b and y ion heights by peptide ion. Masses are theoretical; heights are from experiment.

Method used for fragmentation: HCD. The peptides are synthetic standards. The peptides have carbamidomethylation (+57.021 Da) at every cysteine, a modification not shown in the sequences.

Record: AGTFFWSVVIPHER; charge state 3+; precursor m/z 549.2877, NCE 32
129.0659,32 = b2+
175.1190,65 = y1+
230.1135,85 = b3+
269.6403,192 = y4++
304.1616,23 = y2+
326.1823,34 = y5++
375.7165,13 = y6++
377.1819,13 = b4+
441.2205,54 = y3+
468.7667,18 = y8++
524.2504,9 = b5+
538.2732,1000 = y4+
561.8063,46 = y9++
635.3406,20 = y10++
651.3573,261 = y5+
708.8748,10 = y11++
710.3297,6 = b6+
750.4257,346 = y6+
797.3617,5 = b7+
849.4941,109 = y7+
936.5261,283 = y8+
1122.6055,48 = y9+
1269.6738,7 = y10+

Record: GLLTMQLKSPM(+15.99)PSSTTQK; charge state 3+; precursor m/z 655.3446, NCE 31
147.1128,230 = y1+
171.1128,455 = b2+
284.1969,227 = b3+
374.6954,119 = y7++
376.2191,61 = y3+
385.2445,167 = b4+
477.2667,67 = y4+
496.7395,292 = y9++
540.2555,67 = y10++
564.2988,129 = y5+
604.3030,307 = y11++
651.3308,90 = y6+
660.8450,280 = y12++
724.8743,226 = y13++
748.3835,1000 = y7+
790.3945,409 = y14++
840.9184,485 = y15++
897.4604,182 = y16++
909.4604,101 = b17++
972.5547,79 = b9+
992.4717,374 = y9+
1079.5038,354 = y10+
1207.5988,90 = y11+

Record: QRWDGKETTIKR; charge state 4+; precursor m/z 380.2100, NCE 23
143.0871,3 = b2++
152.1106,2 = y2++
175.1190,21 = y1+
208.6526,17 = y3++
236.1268,3 = b3++
259.1765,5 = y4++
285.1670,13 = b2+
292.5151,15 = y7+++
293.6403,7 = b4++
303.2139,82 = y2+
309.7003,50 = y5++
311.5223,1000 = y8+++
349.8646,7 = y9+++
368.1807,5 = b9+++
374.2216,98 = y6++
386.1985,3 = b6++
411.8911,8 = y10+++
416.2980,42 = y3+
438.2691,19 = y7++
450.7198,15 = b7++
463.9247,41 = y11+++
466.7798,63 = y8++
471.2463,6 = b3+
517.3456,16 = y4+
524.2933,18 = y9++
551.7675,25 = b9++
586.2732,307 = b4+
617.3329,6 = y10++
618.3933,13 = y5+
643.2947,11 = b5+
747.4359,13 = y6+

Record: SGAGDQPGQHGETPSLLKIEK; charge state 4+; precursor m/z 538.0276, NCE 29
145.0608,438 = b2+
147.1128,79 = y1+
216.0979,167 = b3+
273.1194,40 = b4+
276.1554,20 = y2+
315.7129,11 = y5++
372.2549,10 = y6++
388.1463,50 = b5+
389.2395,52 = y3+
464.2973,173 = y8++
512.9509,20 = y14+++
514.8212,53 = y9++
516.2049,19 = b6+
517.3344,60 = y4+
545.3018,527 = y15+++
587.9880,45 = y16+++
607.8531,50 = y11++
626.3303,65 = y17+++
630.4185,73 = y5+
645.3375,272 = y18+++
669.0165,140 = y19+++
676.3826,67 = y12++
688.0236,39 = y20+++
740.4119,12 = y13++
743.5026,41 = y6+
768.9227,73 = y14++
817.4490,1000 = y15++
830.5346,53 = y7+
881.4783,19 = y16++
927.5873,127 = y8+
938.9918,30 = y17++
967.5025,48 = y18++
1028.6350,27 = y9+
1121.4607,11 = b12+
1214.6991,16 = y11+

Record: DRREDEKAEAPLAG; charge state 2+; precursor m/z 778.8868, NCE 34
147.0764,30 = y2+
260.1605,42 = y3+
357.2133,685 = y4+
428.2504,305 = y5+
465.2254,117 = b7++
500.7440,94 = b8++
500.7509,94 = y10++
557.2791,113 = b4+
565.2653,658 = b9++
565.2722,658 = y11++
600.7838,663 = b10++
649.3102,414 = b11++
672.3060,333 = b5+
705.8522,633 = b12++
721.3734,1000 = y13++
741.3708,543 = b13++
756.4250,121 = y8+
801.3486,69 = b6+
885.4677,188 = y9+
1129.5232,89 = b9+
1129.5371,89 = y11+
1200.5603,119 = b10+

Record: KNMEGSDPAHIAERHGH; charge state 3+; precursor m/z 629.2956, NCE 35
156.0768,174 = y1+
213.0982,110 = y2+
243.1452,69 = b2+
350.1571,59 = y3+
374.1856,57 = b3+
410.2146,105 = y7++
430.1844,18 = b8++
478.7441,326 = y8++
503.2282,40 = b4+
506.2582,92 = y4+
514.2626,43 = y9++
534.2324,192 = b10++
562.7891,1000 = y10++
590.7744,21 = b11++
620.3025,36 = y11++
626.2930,16 = b12++
635.3008,120 = y5+
647.2817,14 = b6+
663.8185,33 = y12++
692.3293,265 = y13++
706.3380,733 = y6+
756.8505,191 = y14++
762.3087,396 = b7+
768.8648,21 = b14++
819.4220,478 = y7+
822.3708,330 = y15++
837.3943,25 = b15++
865.9050,44 = b16++
879.3923,409 = y16++
930.3986,251 = b9+
956.4809,131 = y8+
1027.5181,38 = y9+
1067.4575,23 = b10+
1124.5708,115 = y10+

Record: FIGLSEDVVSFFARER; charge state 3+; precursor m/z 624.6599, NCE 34
175.1190,53 = y1+
261.1598,86 = b2+
304.1616,8 = y2+
318.1812,72 = b3+
339.6877,1 = y5++
413.2219,3 = y6++
431.2653,2 = b4+
456.7379,14 = y7++
460.2627,4 = y3+
506.2722,16 = y8++
531.2997,5 = y4+
555.8063,142 = y9++
613.3198,54 = y10++
677.8411,45 = y11++
721.3572,220 = y12++
777.8992,67 = y13++
806.4099,1000 = y14++
825.4366,9 = y6+
862.9520,58 = y15++
912.4686,19 = y7+
1011.5370,12 = y8+
1110.6055,2 = y9+
1225.6324,3 = y10+
1354.6750,1 = y11+
1441.7070,1 = y12+

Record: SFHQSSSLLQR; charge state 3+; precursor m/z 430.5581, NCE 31
175.1190,297 = y1+
208.6344,64 = y3++
303.1775,514 = y2+
372.1666,172 = b3+
416.2616,1000 = y3+
500.2252,169 = b4+
528.2833,17 = y9++
529.3456,292 = y4+
587.2573,124 = b5+
616.3777,221 = y5+
703.4097,24 = y6+
790.4418,14 = y7+
874.4053,13 = b8+